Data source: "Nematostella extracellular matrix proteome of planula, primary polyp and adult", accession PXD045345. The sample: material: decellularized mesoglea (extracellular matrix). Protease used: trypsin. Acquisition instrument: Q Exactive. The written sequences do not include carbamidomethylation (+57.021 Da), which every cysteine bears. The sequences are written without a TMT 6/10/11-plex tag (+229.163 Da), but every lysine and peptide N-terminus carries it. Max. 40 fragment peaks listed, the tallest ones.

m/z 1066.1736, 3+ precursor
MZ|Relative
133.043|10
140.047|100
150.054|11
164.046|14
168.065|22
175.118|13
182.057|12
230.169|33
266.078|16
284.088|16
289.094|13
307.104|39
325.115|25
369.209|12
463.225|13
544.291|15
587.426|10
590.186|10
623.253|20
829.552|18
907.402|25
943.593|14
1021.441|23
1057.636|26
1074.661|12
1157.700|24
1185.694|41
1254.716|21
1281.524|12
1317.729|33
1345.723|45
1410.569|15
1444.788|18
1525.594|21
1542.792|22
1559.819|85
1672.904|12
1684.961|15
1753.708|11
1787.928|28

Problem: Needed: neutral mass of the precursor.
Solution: 3195.499 Da; that is (m/z − 1.00728) times 3.

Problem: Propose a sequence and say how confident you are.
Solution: KLENNQCVDIDECVNGNICGSGSR
Certainty: 99%

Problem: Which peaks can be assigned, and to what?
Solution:
133.043 → imm. C(cam)
175.118 → y1
230.169 → cleaved tag
289.094 → int. QC
463.225 → y5
587.426 → b1
623.253 → y6
829.552 → b3
907.402 → y9
943.593 → b4
1021.441 → y10
1057.636 → b5
1157.700 → a6
1185.694 → b6
1317.729 → a7
1345.723 → b7
1444.788 → b8
1542.792 → b9-NH3
1559.819 → b9
1672.904 → b10
1787.928 → b11

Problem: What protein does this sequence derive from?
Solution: EGF-like domain-containing protein (NEMVEDRAFT_v1g182469, A7RVN4), residues 130 to 153.

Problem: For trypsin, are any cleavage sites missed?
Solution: Cleavage was missed after K1, for a total of 1.

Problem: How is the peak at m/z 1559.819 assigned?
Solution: Identity of m/z 1559.819: b9 - the first 9 residues (KLENNQCVD), charge 1+.